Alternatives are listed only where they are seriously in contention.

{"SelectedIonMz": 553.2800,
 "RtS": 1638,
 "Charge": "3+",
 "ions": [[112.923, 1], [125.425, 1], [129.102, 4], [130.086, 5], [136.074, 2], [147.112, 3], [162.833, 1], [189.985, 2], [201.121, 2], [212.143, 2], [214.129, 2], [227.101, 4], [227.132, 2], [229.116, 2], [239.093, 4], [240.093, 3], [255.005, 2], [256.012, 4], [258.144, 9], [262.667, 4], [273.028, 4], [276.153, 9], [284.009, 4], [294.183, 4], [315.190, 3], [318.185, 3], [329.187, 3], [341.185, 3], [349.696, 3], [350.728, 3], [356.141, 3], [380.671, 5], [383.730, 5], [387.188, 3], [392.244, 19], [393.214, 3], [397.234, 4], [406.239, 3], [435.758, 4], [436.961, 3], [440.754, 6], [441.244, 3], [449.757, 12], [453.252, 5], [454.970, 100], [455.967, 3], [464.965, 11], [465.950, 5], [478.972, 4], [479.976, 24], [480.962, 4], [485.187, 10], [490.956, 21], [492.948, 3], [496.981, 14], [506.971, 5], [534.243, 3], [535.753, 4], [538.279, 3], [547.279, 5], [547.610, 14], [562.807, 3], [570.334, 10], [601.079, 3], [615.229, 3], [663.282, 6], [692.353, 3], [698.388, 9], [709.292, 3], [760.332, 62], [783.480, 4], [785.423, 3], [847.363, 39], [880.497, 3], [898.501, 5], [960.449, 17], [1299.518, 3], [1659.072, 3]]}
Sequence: RGKVEQLSPEEEEK 0.99
Modified residues: none
Molecular formula: C69H116N20O27
Theoretical neutral mass: 1656.8319 Da
Explained intensity: 47%
Observed mass: 1656.818 Da
Fragment ions:
y1-H2O: 129.102
y1-NH3: 130.086
y1: 147.112
int LS: 201.121
b4-H2O++: 212.143
b2: 214.129
int PE: 227.101
int VE: 229.116
y2-H2O: 258.144
y2: 276.153
b6-NH3++: 341.185
b6++: 349.696
int PEE: 356.141
y6++: 380.671
y3-H2O: 387.188
b7-H2O++: 397.234
b7++: 406.239
b8-H2O++: 440.754
b8-NH3++: 441.244
b8++: 449.757
int PEEE: 485.187
y4: 534.243
y9-H2O++: 535.753
parent-H2O+++: 547.279
parent-NH3+++: 547.610
b10++: 562.807
b5: 570.334
y5: 663.282
b6: 698.388
y6: 760.332
y7: 847.363
b8-H2O: 880.497
b8: 898.501
y8: 960.449

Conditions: The sample under study is from Homo sapiens. Proteins were digested with trypsin. Fragmentation was carried out by HCD.